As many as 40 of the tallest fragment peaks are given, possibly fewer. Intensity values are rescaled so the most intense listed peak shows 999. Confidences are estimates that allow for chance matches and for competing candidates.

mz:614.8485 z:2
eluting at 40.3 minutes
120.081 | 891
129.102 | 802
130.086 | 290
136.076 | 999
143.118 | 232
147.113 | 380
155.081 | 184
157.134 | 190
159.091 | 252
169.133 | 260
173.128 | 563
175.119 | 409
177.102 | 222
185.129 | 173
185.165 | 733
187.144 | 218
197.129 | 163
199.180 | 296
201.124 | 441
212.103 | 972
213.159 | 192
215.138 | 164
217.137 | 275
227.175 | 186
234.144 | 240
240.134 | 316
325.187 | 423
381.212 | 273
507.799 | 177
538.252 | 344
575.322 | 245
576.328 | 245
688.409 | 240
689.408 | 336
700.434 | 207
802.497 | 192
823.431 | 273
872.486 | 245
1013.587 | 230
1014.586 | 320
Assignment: LATAGDGLIELR (favoured, 65%)
Observed mass: 1227.682 Da
Peaks accounted for:
175.12: y1 +R
700.43: y6
872.49: y8 +GD
185.13: b2 +LA
157.13: a2

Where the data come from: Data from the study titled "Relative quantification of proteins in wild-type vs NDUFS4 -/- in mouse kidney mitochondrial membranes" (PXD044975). Organism(s): Mus musculus. Sample details: material: kidney mitochondrial membranes; genotype: wild type; health: healthy; time: age 4-5 weeks. enzyme=trypsin. Mass spectrometer Q Exactive HF, fragmentation HCD.